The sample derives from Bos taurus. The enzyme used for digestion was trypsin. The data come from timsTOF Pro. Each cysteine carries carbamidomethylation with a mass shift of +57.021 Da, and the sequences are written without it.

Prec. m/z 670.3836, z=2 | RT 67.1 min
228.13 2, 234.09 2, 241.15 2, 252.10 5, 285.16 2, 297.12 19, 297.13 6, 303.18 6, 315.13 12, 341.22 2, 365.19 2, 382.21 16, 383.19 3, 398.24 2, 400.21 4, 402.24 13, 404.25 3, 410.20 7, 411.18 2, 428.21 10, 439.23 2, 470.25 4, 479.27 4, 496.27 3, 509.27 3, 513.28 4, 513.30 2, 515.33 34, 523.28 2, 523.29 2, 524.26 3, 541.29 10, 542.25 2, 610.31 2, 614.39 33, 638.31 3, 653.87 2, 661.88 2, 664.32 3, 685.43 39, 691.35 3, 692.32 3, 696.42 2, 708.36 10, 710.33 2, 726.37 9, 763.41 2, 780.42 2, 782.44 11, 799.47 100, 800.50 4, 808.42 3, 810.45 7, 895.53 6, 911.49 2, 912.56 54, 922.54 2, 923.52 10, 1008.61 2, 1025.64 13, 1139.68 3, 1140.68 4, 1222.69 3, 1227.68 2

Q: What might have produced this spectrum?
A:
1. EANLLNAVIVQR [firm]

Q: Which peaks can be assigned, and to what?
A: 228.13 (int. NL) | 297.12 (b3-H2O) | 303.18 (y2) | 315.13 (b3) | 341.22 (int. NLL) | 400.21 (a4) | 402.24 (y3) | 410.20 (b4-H2O) | 411.18 (b4-NH3) | 428.21 (b4) | 513.30 (a5) | 515.33 (y4) | 524.26 (b5-NH3) | 541.29 (b5) | 614.39 (y5) | 638.31 (b6-NH3) | 685.43 (y6) | 708.36 (b7-H2O) | 726.37 (b7) | 782.44 (y7-NH3) | 799.47 (y7) | 808.42 (b8-NH3) | 895.53 (y8-NH3) | 912.56 (y8) | 1008.61 (y9-NH3) | 1025.64 (y9) | 1139.68 (y10) | 1140.68 (y10 13C)

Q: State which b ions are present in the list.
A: b3, b4, b5 and b7.

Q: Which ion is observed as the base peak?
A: Peak m/z 799.47 -> y7: the last 7 residues (NAVIVQR), charge 1+.

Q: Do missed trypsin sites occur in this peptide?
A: No site was missed.